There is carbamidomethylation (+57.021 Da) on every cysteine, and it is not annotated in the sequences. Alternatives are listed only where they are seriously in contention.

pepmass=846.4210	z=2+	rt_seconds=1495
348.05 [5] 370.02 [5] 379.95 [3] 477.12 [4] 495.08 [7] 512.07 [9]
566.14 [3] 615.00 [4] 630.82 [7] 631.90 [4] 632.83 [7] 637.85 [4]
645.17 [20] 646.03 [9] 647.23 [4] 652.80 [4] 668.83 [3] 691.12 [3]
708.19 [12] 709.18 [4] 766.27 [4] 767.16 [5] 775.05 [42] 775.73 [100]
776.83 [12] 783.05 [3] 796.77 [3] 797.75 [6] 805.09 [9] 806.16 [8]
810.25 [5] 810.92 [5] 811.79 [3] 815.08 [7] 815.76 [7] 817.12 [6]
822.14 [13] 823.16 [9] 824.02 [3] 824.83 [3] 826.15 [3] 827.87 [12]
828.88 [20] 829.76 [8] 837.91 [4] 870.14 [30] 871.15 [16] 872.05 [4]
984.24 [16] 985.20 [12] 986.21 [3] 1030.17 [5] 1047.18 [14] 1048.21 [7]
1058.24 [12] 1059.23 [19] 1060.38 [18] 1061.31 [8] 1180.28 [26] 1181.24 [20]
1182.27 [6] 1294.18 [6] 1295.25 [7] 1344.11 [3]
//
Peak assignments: y3 348.05 | y4 477.12 | y6 645.17 | y8 870.14 | y9 984.24 | y11 1180.28 | y15++ 775.73 | y16++ 810.92 | b6 512.07 | b8 708.19 | b9 822.14 | b11 1047.18 | b5-H2O 379.95 | b6-NH3 495.08 | b8-NH3 691.12 | b9-NH3 805.09 | b11-NH3 1030.17 | a5 370.02 | y6 13C 646.03 | b8 13C 709.18 | y8 13C 871.15 | y9 13C 985.20 | b11 13C 1048.21 | y11 13C 1181.24
Call: AAPSANPVNPQPAESNK
Estimated probability: 99%
Mods: none
Mass error: -0.0 ppm
Explained intensity: 54%
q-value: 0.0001
Neutral mass: 1690.827 Da
Order not fixed by the main ion series: P3-N6, P7-V8, P10-Q11, P12-A13, S15-K17

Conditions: Protease for the digest: trypsin. Fragmentation mode: CID. The fragment scans are low resolution (about ±0.5 m/z).